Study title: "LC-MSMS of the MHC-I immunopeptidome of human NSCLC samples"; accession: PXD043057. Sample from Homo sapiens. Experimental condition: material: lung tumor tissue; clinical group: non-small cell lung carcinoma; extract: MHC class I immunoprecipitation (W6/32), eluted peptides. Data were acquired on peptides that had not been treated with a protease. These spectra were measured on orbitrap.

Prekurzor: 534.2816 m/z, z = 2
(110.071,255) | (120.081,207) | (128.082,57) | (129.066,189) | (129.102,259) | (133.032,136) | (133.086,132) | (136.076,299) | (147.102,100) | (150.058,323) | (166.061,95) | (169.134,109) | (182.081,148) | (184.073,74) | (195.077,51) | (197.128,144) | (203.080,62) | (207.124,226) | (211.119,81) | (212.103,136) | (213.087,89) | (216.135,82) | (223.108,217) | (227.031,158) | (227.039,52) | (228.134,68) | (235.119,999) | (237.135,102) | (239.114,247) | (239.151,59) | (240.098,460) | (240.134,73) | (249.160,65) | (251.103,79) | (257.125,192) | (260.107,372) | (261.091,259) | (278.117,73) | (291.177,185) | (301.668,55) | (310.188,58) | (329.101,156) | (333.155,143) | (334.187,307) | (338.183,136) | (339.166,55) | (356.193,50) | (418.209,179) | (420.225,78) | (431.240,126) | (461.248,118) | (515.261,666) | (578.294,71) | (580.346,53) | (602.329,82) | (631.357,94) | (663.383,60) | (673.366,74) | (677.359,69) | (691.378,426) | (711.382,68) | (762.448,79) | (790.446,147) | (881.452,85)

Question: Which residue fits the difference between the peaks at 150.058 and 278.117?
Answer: Difference 128.059, in line with glutamine (Q) (residue mass 128.059).

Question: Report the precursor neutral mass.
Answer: Evaluating 2 × (m/z − 1.00728) gives 1066.549 Da.

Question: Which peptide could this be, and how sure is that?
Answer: KQYISAVQM
Probability: 99%

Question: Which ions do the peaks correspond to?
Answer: 150.06 = y1 | 278.12 = y2 | 420.23 = b3 | 691.38 = b6 | 790.45 = b7 | 260.11 = y2-H2O | 261.09 = y2-NH3 | 239.15 = b2-H2O | 240.13 = b2-NH3 | 602.33 = b5-H2O | 301.67 = b5-H2O^2+ | 673.37 = b6-H2O | 663.38 = a6 | 762.45 = a7 | 136.08 = immonium Y
Further peaks fit a co-eluting peptide: QQVPVPHVY (2+), giving 182.08 = y1 | 257.13 = b2 | 356.19 = b3 | 418.21 = y3 | 515.26 = y4 | 711.38 = y6